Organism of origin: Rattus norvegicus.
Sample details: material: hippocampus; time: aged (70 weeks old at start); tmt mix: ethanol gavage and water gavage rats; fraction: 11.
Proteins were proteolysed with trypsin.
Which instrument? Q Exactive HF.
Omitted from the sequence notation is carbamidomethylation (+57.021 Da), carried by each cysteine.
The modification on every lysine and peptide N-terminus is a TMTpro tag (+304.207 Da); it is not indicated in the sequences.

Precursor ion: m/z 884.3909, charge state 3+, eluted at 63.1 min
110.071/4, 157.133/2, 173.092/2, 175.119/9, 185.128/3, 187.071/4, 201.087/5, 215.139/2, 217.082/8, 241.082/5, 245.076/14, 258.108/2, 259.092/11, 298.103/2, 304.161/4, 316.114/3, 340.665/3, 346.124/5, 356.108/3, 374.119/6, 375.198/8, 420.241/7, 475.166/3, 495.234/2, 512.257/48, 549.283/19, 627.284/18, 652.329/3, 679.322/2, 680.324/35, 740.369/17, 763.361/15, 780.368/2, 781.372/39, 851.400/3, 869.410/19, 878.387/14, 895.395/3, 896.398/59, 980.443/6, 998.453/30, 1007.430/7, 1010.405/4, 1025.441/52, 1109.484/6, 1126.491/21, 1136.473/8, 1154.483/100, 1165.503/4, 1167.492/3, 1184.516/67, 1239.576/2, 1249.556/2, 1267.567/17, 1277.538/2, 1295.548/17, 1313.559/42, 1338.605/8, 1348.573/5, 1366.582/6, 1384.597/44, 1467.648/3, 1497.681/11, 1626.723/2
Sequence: DEMTDEELAEGEEEIDHAER, 99%
Share of listed intensity explained: 97% | Backbone bonds with an ion: 18 of 19 | Protein match: Plasma membrane calcium-transporting ATPase 3 (Atp2b3, Q64568) | Species: Rattus norvegicus | Residues whose order the peaks leave open: G11-E12
Peak assignments: immonium H 110.071, internal-LA-CO 157.133, internal-AE-CO 173.092, y1+ 175.119, internal-LA 185.128, internal-EG 187.071, internal-AE 201.087, internal-TD 217.082, internal-EE-H2O 241.082, internal-DE 245.076, internal-AEG 258.108, internal-EE 259.092, internal-EGE-H2O 298.103, y2+ 304.161, internal-EGE 316.114, internal-TDE 346.124, internal-DEE-H2O 356.108, internal-DEE 374.119, y3+ 375.198, b1+ 420.241, internal-TDEE 475.166, y4-NH3+ 495.234, y4+ 512.257, b2+ 549.283, y5+ 627.284, a3+ 652.329, b3+ 680.324, y6+ 740.369, b4-H2O+ 763.361, b4+ 781.372, y7-H2O+ 851.400, y7+ 869.410, y15++ 878.387, b5+ 896.398, y8-H2O+ 980.443, y8+ 998.453, b6-H2O+ 1007.430, b6+ 1025.441, y9-H2O+ 1109.484, a7+ 1126.491, b7-H2O+ 1136.473, b7+ 1154.483, b18-H2O++ 1165.503, y10-NH3+ 1167.492, y10+ 1184.516, a8+ 1239.576, b8-H2O+ 1249.556, b8+ 1267.567, y11-H2O+ 1295.548, y11+ 1313.559, b9+ 1338.605, y12-H2O+ 1366.582, y12+ 1384.597, b10+ 1467.648, y13+ 1497.681, y14+ 1626.723